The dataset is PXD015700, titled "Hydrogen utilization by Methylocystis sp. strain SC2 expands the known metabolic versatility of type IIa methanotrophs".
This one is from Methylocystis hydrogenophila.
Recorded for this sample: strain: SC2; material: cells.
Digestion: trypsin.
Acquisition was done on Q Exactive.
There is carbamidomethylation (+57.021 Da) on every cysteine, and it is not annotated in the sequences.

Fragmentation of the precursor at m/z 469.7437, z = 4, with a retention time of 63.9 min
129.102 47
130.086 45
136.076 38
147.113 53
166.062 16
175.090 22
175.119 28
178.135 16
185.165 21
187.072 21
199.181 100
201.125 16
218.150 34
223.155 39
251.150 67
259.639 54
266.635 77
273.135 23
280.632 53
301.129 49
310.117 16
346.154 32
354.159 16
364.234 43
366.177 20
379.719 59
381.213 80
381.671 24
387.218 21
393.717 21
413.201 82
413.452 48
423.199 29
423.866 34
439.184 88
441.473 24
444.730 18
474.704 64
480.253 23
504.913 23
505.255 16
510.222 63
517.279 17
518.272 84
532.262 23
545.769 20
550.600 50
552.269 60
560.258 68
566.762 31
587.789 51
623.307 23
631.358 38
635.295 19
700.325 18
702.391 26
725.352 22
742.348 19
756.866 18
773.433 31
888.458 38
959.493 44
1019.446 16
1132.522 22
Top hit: LLHLDGHMADAALHYAK, tentative; LLHIDGHMADAALHYAK, tentative
Neutral mass: 1874.946 Da
Identified fragments under the best match: 147.113 y1, 218.150 y2, 381.213 y3, 518.272 y4, 259.639 y4++, 631.358 y5, 702.391 y6, 773.433 y7, 387.218 y7++, 888.458 y8, 444.730 y8++, 959.493 y9, 480.253 y9++, 545.769 y10++, 700.325 y13++, 756.866 y14++, 504.913 y14+++, 550.600 y15+++, 413.201 y15++++, 441.473 y16++++, 364.234 b3, 393.717 b7++, 552.269 b10++, 587.789 b11++, 623.307 b12++, 129.102 y1-H2O, 130.086 y1-NH3, 201.125 y2-NH3, 199.181 a2, 187.072 int AD, 223.155 int LH-CO, 251.150 int LH, 273.135 int HY-CO, 301.129 int HY, 310.117 int DGH, 366.177 int HLD, 423.199 int HLDG, 136.076 Imm-Y, 413.452 y15++++ iso1